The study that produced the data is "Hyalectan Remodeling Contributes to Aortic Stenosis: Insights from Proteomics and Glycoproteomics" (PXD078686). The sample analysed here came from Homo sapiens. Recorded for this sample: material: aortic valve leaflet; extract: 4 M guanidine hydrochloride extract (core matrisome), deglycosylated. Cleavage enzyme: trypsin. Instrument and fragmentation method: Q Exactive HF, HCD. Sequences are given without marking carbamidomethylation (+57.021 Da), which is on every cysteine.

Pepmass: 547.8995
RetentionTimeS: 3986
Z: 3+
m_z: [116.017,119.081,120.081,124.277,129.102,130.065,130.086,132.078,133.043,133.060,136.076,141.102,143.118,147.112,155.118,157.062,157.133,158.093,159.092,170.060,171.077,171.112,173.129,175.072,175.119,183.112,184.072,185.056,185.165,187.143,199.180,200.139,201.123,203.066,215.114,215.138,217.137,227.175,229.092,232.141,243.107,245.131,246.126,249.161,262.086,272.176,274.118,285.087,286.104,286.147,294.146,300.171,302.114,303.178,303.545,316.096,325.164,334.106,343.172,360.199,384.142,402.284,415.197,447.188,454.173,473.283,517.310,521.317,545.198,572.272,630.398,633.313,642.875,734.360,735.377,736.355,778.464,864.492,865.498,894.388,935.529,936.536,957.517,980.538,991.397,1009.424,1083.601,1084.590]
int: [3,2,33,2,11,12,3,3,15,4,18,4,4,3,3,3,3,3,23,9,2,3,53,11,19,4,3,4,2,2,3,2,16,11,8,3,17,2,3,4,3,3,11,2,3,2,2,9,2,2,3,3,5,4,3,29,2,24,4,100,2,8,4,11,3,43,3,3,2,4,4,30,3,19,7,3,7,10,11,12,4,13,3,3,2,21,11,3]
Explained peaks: 175.119 -> y1, 232.141 -> y2, 303.178 -> y3, 360.199 -> y4, 473.283 -> y5, 633.313 -> y6, 734.360 -> y7, 894.388 -> y8, 1009.424 -> y9, 203.066 -> b2, 334.106 -> b3, 447.188 -> b4, 158.093 -> y1-NH3, 215.114 -> y2-NH3, 286.147 -> y3-NH3, 343.172 -> y4-NH3, 185.056 -> b2-H2O, 316.096 -> b3-H2O, 175.072 -> a2, 143.118 -> int. IG-CO, 171.112 -> int. IG, 217.137 -> int. MI-CO, 245.131 -> int. MI, 262.086 -> int. CT, 272.176 -> int. IW-CO, 274.118 -> int. WD-CO, 300.171 -> int. IW, 302.114 -> int. WD, 415.197 -> int. IWD, 133.043 -> imm C(cam), 159.092 -> imm W
Leading candidate: DSMIWDCTCIGAGR
Match probability: 99%
Not ruled out: none found
Chemical formula: C66H104N20O23S3; Theoretical neutral mass: 1640.6745 Da; Precursor mass error: +1.3 ppm; Share of listed intensity explained: 56%; Bonds covered: 12 of 13; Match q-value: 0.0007; Source protein: Fibronectin (FN1, P02751); Position in protein: 117-130; Species: Homo sapiens; Observed mass: 1640.677 Da